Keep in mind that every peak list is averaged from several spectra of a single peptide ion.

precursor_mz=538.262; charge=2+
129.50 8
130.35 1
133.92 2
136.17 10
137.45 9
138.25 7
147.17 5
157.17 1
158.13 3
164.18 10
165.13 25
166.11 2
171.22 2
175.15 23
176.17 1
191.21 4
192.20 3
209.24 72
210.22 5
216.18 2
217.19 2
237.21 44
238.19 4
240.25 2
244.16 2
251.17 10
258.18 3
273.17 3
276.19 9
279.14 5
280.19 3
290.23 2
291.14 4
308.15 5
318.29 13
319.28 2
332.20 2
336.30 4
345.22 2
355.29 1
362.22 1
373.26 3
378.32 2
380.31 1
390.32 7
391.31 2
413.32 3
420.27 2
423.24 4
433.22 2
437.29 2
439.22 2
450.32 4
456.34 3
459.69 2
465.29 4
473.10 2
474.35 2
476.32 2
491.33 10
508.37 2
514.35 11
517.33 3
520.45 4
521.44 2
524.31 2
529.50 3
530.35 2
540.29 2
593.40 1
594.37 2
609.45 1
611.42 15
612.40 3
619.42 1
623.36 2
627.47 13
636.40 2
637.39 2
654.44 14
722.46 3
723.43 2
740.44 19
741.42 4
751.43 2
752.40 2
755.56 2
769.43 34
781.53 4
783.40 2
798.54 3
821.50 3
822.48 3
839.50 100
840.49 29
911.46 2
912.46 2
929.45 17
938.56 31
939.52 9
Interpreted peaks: 175.15 y1 +R | 437.29 y3 +FD | 524.31 y4 +S | 611.42 y5 +S | 740.44 y6 +E | 839.50 y7 +V | 938.56 y8 +V | 237.21 b2 +HV | 336.30 b3 +V | 465.29 b4 +E | 273.17 y2-17 | 722.46 y6-18 | 821.50 y7-18 | 318.29 b3-18 | 209.24 a2 | 612.40 y5 M+1 | 741.42 y6 M+1 | 840.49 y7 M+1 | 939.52 y8 M+1
Likeliest peptide: HVVESSFDR
How sure: 0.99
Chemical formula: C46H70N14O16
Theoretical neutral mass: 1074.5094 Da
Share of listed intensity explained: 52%
Bonds covered: 7 of 8
Residues whose order the peaks leave open: F7-D8

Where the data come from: The biological material was derived from Zea mays. Which fragmentation method? HCD. Expect fragment mass errors of up to 0.5 m/z.